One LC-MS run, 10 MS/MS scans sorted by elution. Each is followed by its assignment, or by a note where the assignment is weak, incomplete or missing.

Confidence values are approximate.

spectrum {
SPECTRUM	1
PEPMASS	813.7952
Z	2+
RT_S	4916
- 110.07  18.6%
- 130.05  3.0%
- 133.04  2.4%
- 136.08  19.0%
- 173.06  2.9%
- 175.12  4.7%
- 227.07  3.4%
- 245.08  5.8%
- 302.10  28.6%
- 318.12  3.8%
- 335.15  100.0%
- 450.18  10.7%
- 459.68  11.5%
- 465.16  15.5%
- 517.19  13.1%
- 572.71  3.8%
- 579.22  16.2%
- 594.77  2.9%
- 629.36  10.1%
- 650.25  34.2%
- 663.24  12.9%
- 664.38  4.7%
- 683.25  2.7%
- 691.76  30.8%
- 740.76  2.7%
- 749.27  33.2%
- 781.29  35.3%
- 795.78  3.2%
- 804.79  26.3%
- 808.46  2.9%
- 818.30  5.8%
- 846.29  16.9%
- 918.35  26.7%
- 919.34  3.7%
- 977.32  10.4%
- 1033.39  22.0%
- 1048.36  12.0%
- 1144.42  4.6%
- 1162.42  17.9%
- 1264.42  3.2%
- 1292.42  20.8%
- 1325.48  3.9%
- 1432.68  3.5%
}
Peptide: (carb)-SNGYEDHMAEDC(cam)R (high, 90%)
Elemental formula: C62H91N21O27S2
Taxon: Homo sapiens
Order taken from the database: S1-N2
Assignments: 110.07 = imm H; 133.04 = imm C(cam); 136.08 = imm Y; 175.12 = y_1; 227.07 = internal-ED-H2O; 245.08 = internal-ED; 318.12 = y_2-NH3; 335.15 = y_2; 450.18 = y_3; 459.68 = y_7++; 465.16 = internal-GYED; 517.19 = y_8++; 572.71 = y_9-H2O++; 579.22 = y_4; 650.25 = y_5; 663.24 = y_10++; 691.76 = y_11++; 781.29 = y_6; 804.79 = p-H2O++; 918.35 = y_7; 1033.39 = y_8; 1144.42 = y_9-H2O; 1162.42 = y_9; 1325.48 = y_10

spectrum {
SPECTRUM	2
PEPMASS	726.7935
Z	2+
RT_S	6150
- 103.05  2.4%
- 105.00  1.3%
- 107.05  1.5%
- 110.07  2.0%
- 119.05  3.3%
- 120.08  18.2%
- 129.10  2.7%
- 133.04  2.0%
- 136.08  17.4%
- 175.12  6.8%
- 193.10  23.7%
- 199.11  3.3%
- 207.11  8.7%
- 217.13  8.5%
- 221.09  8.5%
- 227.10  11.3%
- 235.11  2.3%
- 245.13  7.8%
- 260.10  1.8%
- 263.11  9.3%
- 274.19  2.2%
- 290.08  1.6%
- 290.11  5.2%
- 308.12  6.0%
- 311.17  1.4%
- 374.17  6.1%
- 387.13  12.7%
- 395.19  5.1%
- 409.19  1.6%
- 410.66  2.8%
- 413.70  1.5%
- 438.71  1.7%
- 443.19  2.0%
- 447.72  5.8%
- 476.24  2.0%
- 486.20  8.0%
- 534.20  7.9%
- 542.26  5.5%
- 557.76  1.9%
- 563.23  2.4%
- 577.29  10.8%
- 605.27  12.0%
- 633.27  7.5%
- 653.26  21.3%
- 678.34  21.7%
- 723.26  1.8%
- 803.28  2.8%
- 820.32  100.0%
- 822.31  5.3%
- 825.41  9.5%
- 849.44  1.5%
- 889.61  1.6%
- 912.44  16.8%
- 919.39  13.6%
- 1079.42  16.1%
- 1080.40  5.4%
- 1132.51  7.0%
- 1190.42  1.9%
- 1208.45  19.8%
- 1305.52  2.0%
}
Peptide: FPEC(cam)VPC(cam)NC(cam)NR (very high, 99%)
Elemental formula: C58H89N19O19S3
Taxon: Homo sapiens
Order taken from the database: N8-N10
Assignments: 120.08 = imm F; 133.04 = imm C(cam); 175.12 = y_1; 199.11 = internal-PE-CO; 217.13 = a_2; 227.10 = internal-PE; 245.13 = b_2; 260.10 = internal-C(cam)V; 290.08 = internal-EC(cam); 374.17 = b_3; 387.13 = internal-PEC(cam); 410.66 = y_6++; 486.20 = internal-PEC(cam)V; 534.20 = b_4; 563.23 = y_4; 605.27 = a_5; 633.27 = b_5; 653.26 = y_10++; 723.26 = y_5; 803.28 = y_6-NH3; 820.32 = y_6; 919.39 = y_7; 1079.42 = y_8; 1208.45 = y_9; 1305.52 = y_10

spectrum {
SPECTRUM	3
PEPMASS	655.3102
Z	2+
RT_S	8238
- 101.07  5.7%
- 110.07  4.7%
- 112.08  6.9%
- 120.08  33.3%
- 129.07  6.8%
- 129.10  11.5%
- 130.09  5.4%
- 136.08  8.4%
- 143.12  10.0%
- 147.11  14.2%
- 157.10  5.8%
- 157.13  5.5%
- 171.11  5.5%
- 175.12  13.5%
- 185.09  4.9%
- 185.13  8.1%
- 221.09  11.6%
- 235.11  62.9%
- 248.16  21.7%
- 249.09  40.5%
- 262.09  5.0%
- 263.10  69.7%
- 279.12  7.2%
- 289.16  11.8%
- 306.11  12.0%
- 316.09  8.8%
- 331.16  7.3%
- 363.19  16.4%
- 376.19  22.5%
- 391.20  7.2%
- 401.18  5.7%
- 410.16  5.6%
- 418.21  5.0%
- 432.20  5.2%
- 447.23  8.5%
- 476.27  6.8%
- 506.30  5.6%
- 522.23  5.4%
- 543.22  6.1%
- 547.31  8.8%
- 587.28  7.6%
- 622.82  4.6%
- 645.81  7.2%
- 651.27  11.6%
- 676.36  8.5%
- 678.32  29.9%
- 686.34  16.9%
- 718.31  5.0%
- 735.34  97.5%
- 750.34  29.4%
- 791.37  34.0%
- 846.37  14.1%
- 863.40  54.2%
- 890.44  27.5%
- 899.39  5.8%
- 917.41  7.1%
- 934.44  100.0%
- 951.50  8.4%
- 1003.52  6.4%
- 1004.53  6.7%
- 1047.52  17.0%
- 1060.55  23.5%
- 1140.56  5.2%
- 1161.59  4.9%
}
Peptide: N(deam)FIAQGPYENR (very high, 99%)
Elemental formula: C58H84N16O19
Taxon: Homo sapiens
Order taken from the database: N1-F2, P7-Y8
Assignments: 101.07 = imm Q; 120.08 = imm F; 136.08 = imm Y; 157.13 = internal-IA-CO; 175.12 = y_1; 185.13 = internal-IA; 235.11 = a_2; 263.10 = b_2; 289.16 = y_2; 376.19 = b_3; 401.18 = y_3-NH3; 418.21 = y_3; 432.20 = y_7++; 447.23 = b_4; 678.32 = y_5; 718.31 = y_6-NH3; 735.34 = y_6; 846.37 = y_7-NH3; 863.40 = y_7; 917.41 = y_8-NH3; 934.44 = y_8; 1047.52 = y_9

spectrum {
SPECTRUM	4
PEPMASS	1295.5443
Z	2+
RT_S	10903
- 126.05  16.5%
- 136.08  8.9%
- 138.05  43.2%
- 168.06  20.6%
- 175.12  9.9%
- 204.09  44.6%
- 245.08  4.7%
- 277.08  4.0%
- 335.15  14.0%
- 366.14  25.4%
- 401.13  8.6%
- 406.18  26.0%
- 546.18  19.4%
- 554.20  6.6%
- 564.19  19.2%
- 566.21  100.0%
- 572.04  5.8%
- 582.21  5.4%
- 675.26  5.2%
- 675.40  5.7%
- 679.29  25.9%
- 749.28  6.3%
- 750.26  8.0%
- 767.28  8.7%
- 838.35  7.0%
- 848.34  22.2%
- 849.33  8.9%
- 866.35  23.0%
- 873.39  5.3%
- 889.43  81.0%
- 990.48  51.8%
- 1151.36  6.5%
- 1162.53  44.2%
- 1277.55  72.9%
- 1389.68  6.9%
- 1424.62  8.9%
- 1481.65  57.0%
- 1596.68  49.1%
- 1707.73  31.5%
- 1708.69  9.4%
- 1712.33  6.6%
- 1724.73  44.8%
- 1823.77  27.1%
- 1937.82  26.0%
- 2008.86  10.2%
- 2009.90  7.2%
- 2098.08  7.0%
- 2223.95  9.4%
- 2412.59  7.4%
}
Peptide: EDSSYANVQDGFN(deam)GDTPLIC(cam)AC(cam)R (very high, 99%)
Elemental formula: C106H160N30O42S2
Taxon: Homo sapiens
Order taken from the database: E1-D2, S3-Y5, G14-D15, P17-L18
Assignments: 136.08 = imm Y; 175.12 = y_1; 245.08 = b_2; 335.15 = y_2; 401.13 = b_4-H2O; 406.18 = y_3; 554.20 = a_5; 564.19 = b_5-H2O; 566.21 = y_4; 582.21 = b_5; 679.29 = y_5; 749.28 = b_7-H2O; 750.26 = b_7-NH3; 767.28 = b_7; 838.35 = a_8; 848.34 = b_8-H2O; 849.33 = b_8-NH3; 866.35 = b_8; 889.43 = y_7; 990.48 = y_8; 1162.53 = y_10; 1277.55 = y_11; 1424.62 = y_12; 1481.65 = y_13; 1596.68 = y_14; 1707.73 = y_15-NH3; 1724.73 = y_15; 1823.77 = y_16; 1937.82 = y_17; 2008.86 = y_18

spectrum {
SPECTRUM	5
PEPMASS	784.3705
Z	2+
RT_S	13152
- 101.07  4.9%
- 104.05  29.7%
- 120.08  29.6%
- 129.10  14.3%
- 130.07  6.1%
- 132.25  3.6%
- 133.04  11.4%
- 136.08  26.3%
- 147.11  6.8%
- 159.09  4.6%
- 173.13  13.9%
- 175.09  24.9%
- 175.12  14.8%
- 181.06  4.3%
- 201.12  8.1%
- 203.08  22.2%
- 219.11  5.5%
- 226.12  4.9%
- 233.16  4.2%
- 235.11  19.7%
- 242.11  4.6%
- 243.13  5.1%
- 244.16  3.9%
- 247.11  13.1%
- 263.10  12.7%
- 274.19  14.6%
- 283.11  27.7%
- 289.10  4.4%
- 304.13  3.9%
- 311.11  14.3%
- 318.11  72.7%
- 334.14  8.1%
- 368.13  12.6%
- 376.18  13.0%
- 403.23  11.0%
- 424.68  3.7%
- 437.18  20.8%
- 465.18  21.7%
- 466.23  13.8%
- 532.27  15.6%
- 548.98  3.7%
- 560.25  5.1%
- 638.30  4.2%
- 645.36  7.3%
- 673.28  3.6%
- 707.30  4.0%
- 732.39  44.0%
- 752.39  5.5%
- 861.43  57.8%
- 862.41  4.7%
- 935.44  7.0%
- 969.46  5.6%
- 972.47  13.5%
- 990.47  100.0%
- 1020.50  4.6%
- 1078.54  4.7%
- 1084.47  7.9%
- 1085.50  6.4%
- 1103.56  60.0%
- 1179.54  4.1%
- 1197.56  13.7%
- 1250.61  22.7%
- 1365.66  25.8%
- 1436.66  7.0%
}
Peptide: MADFLEESIEEVR (very high, 99%)
Elemental formula: C67H106N16O25S
Taxon: Homo sapiens
Order taken from the database: M1-A2
Assignments: 104.05 = imm M; 120.08 = imm F; 173.13 = internal-SI-CO; 175.09 = a_2; 175.12 = y_1; 201.12 = internal-SI; 203.08 = b_2; 235.11 = internal-DF-CO; 243.13 = internal-LE; 263.10 = internal-DF; 274.19 = y_2; 318.11 = b_3; 334.14 = internal-ADF; 376.18 = internal-DFL; 403.23 = y_3; 437.18 = a_4; 465.18 = b_4; 532.27 = y_4; 560.25 = b_5-H2O; 645.36 = y_5; 707.30 = b_6; 732.39 = y_6; 861.43 = y_7; 972.47 = y_8-H2O; 990.47 = y_8; 1103.56 = y_9; 1250.61 = y_10; 1365.66 = y_11

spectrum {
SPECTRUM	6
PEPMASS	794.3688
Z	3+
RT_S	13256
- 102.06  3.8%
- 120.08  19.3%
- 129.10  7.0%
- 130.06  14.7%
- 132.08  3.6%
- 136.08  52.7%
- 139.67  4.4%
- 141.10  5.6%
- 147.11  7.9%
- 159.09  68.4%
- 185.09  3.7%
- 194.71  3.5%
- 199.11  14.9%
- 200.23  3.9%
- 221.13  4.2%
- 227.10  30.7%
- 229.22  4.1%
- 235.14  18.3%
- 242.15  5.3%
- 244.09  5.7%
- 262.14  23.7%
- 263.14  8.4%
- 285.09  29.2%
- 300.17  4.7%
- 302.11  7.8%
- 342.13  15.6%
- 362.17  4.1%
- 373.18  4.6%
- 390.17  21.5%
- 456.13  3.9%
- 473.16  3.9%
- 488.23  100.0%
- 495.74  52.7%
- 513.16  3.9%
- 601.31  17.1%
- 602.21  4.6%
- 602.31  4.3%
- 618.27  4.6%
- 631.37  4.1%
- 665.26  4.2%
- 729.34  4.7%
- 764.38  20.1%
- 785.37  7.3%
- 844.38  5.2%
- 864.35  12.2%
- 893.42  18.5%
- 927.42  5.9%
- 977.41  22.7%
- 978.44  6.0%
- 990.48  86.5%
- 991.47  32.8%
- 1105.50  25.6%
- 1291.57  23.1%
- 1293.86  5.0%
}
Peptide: VYENDDQLLWDPEYLPEDK (very high, 99%)
Elemental formula: C108H153N23O38
Taxon: Homo sapiens
Order taken from the database: V1-Y2, E3-L8, P16-E17
Assignments: 102.06 = imm E; 129.10 = y_1-H2O; 136.08 = imm Y; 147.11 = y_1; 159.09 = imm W; 199.11 = internal-PE-CO; 227.10 = internal-PE; 235.14 = a_2; 242.15 = internal-QL; 244.09 = internal-EN; 262.14 = y_2; 263.14 = b_2; 300.17 = internal-LW; 302.11 = internal-WD; 342.13 = internal-DPE; 390.17 = internal-PEY; 473.16 = internal-NDDQ; 488.23 = y_4; 495.74 = y_8++; 601.31 = y_5; 764.38 = y_6; 893.42 = y_7; 977.41 = b_8; 990.48 = y_8; 1105.50 = y_9; 1291.57 = y_10

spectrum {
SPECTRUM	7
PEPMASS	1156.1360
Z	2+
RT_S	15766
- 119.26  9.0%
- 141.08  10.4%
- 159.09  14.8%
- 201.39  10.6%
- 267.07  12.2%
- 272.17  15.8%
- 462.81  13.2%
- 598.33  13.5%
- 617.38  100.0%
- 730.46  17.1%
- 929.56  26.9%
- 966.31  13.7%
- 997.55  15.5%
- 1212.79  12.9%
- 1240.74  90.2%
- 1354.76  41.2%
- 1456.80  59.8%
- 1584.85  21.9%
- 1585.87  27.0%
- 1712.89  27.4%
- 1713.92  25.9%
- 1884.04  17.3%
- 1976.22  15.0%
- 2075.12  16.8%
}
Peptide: WIQGLQETN(deam)PTLAQIPVVFR (moderate, 70%); WIQGLQETNPTLAQIPVVFR selected as M+1 (very low, 15%)
The extra dalton could be deamidation or an isotope peak.
Taxon: Homo sapiens
Assignments (first sequence): 159.09 = imm W; 272.17 = a_2; 598.33 = b_5; 617.38 = y_5; 730.46 = y_6; 929.56 = y_8; 997.55 = y_18-H2O++; 1240.74 = y_11; 1456.80 = y_13; 1585.87 = y_14; 1713.92 = y_15; 1884.04 = y_17

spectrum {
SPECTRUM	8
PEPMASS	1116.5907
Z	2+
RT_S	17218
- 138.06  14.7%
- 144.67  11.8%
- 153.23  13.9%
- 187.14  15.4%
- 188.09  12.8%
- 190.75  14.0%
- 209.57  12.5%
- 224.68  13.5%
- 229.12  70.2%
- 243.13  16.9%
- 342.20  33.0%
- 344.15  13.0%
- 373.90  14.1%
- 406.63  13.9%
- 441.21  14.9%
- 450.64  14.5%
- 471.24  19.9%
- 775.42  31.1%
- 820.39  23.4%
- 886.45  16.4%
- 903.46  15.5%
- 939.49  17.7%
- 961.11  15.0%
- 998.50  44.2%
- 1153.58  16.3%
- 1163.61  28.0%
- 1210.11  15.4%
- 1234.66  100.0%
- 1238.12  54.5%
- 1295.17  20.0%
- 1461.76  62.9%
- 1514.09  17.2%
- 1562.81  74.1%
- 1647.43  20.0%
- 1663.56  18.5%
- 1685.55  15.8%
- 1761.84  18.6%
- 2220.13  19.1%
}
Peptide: DLLEAQTNIAFLQSELDALK (high, 90%)
Elemental formula: C99H162N24O34
Taxon: Homo sapiens
Order taken from the database: D1-L2, A5-Q6, N8-I9, F11-L12, S14-K20
Assignments: 229.12 = b_2; 243.13 = internal-LE; 342.20 = b_3; 344.15 = internal-QTN; 471.24 = b_4; 775.42 = y_7; 886.45 = y_8-NH3; 903.46 = y_8; 998.50 = b_9; 1163.61 = y_10; 1234.66 = y_11; 1461.76 = y_13; 1562.81 = y_14

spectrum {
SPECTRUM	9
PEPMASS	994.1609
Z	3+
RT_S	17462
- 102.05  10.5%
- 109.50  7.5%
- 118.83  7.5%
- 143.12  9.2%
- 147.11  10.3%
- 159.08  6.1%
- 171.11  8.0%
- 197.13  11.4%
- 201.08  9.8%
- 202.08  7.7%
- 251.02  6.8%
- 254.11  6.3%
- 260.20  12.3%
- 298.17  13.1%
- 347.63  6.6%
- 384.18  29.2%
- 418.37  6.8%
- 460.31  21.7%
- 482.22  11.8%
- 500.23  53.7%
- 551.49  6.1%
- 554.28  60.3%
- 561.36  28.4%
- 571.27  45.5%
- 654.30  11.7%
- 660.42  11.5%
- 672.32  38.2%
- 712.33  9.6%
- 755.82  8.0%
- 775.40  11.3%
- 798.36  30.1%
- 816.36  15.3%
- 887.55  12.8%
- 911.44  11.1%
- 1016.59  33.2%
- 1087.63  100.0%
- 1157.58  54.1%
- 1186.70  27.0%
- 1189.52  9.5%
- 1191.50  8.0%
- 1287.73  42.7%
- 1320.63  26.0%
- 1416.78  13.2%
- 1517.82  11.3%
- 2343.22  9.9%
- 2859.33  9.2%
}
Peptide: (ac)-LGTSDATGSLQGDSMTETVAENIVTSILK (high, 90%)
Elemental formula: C124H210N32O50S
Taxon: Homo sapiens
Order taken from the database: L1-M15, N22-I23, S26-I27
Assignments: 102.05 = imm E; 147.11 = y_1; 260.20 = y_2; 460.31 = y_4; 561.36 = y_5; 660.42 = y_6; 887.55 = y_8; 1016.59 = y_9; 1087.63 = y_10; 1186.70 = y_11; 1287.73 = y_12; 1416.78 = y_13; 1517.82 = y_14

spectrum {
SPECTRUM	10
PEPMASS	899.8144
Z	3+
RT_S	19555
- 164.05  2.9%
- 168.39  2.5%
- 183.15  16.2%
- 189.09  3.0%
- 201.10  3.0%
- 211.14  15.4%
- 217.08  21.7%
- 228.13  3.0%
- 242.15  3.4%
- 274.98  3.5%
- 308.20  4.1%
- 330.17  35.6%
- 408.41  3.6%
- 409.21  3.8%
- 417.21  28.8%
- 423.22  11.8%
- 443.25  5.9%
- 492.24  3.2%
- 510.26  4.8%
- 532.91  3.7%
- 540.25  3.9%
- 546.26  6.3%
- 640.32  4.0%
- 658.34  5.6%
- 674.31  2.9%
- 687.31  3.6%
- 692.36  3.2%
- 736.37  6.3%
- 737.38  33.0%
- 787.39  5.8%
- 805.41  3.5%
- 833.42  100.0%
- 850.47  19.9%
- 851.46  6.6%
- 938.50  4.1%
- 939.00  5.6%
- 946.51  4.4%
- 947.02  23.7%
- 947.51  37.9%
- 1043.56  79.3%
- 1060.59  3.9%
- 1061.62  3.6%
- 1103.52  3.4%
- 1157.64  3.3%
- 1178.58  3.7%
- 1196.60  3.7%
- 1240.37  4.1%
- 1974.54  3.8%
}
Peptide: SEIIQSFPPLDSLNLPLPPVDFMK (high, 90%)
Elemental formula: C126H197N27O36S
Taxon: Homo sapiens
Order taken from the database: S1-E2, Q5-S6, P8-L15, P19-V20, D21-K24
Assignments: 183.15 = internal-PL-CO; 189.09 = a_2; 211.14 = internal-PL; 217.08 = b_2; 228.13 = internal-LN; 242.15 = internal-IQ; 308.20 = internal-PPL; 330.17 = b_3; 409.21 = internal-PPVD; 417.21 = y_7++; 423.22 = internal-PPLD; 443.25 = b_4; 510.26 = internal-PPLDS; 540.25 = y_4; 640.32 = b_6-H2O; 658.34 = b_6; 687.31 = internal-PPVDFM; 736.37 = y_6; 787.39 = b_7-H2O; 805.41 = b_7; 833.42 = y_7; 938.50 = y_17-NH3++; 939.00 = y_17-NH3++ isotope; 946.51 = y_8; 947.02 = y_17++; 947.51 = y_17++ isotope; 1043.56 = y_9

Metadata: Source organism: Homo sapiens. Sample details: fraction: 10. The proteins had been digested by trypsin. Fragmented by HCD.